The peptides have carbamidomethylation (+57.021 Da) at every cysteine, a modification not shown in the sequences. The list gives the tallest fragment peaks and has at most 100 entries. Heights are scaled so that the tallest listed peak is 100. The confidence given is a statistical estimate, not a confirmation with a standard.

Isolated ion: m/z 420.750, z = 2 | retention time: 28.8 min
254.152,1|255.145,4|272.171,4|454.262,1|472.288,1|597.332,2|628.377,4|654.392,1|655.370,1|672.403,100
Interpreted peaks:
| m/z | ion |
|---|---|
| 472.288 | y4 |
| 672.403 | y6 |
| 654.392 | y6-H2O |
| 655.370 | y6-NH3 |
Peptide call: APSLSPIR
Certainty: 0.85
Competing matches: none close
Chemical formula: C37H65N11O11
Matched intensity: 86%
Bond coverage: 2 of 7
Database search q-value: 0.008
Observed mass: 839.485 Da
Order taken from the database: A1-P2, S3-L4, S5-R8

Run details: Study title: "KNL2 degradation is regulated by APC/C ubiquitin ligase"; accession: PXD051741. Derived from Arabidopsis thaliana. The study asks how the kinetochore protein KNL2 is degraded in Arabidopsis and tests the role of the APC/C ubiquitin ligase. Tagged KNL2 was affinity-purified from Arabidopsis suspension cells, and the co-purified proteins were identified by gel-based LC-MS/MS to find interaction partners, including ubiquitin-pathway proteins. Experimental condition: extract: IgG bead affinity purification, in-gel tryptic digest. Enzyme: trypsin. The mass spectrometer was maXis.